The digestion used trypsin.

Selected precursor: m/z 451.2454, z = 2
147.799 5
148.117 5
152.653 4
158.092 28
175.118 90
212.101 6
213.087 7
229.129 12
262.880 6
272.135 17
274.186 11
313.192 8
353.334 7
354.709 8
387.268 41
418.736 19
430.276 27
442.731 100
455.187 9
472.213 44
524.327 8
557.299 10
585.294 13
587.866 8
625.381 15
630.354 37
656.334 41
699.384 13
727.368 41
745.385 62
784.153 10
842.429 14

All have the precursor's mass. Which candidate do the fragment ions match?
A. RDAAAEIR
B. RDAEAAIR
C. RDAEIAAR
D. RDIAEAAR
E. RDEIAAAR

C - RDAEIAAR.

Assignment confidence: almost certain
Assignments: 158.092 y1-NH3, 175.118 y1, 229.129 y2-NH3, 272.135 b2, 430.276 y4, 442.731 parent-NH3(2+), 455.187 b4-NH3, 472.213 b4, 557.299 a5, 585.294 b5, 630.354 y6, 656.334 b6, 727.368 b7, 745.385 y7